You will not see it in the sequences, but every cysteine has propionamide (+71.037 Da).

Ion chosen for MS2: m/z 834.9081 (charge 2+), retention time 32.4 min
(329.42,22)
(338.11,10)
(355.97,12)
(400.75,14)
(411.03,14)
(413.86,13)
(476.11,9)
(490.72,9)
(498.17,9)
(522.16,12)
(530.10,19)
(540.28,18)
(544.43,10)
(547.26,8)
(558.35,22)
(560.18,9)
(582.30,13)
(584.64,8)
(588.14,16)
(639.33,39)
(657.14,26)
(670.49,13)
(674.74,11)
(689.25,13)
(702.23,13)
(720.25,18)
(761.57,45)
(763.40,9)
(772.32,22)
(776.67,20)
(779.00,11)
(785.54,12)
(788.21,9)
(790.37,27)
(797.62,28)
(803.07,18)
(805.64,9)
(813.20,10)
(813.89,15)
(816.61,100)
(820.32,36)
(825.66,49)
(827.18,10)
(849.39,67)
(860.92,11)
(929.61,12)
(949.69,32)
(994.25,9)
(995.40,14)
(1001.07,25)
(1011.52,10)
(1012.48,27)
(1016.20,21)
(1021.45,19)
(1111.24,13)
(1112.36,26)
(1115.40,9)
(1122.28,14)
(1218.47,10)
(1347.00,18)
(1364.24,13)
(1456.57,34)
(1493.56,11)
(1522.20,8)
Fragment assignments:
mz,ion
547.26,y6
849.39,y9 +SNT
1012.48,y10 +Y
1456.57,y14
785.54,y15^2 +L
558.35,b5
657.14,b6 +V
820.32,b7 +Y
1021.45,b9 +SN
995.40,y10-NH3
540.28,b5-H2O
639.33,b6-H2O
1218.47,b12-H2O
825.66,p-H2O^2
First choice: VLDTEVYSNTGGQASK, almost certain, 99%
Intensity explained: 31% | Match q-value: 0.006 | Cleavage: one end was not made by the enzyme

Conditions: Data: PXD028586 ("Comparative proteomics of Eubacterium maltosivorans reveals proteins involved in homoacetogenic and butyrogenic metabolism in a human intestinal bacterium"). Sample from Eubacterium maltosivorans. Recorded for this sample: material: cells; time: late exponential phase. Peptides were generated by digestion with trypsin. Peptides were fragmented with CID and the spectra were recorded on LTQ Orbitrap. Fragment tolerance: 0.5 m/z.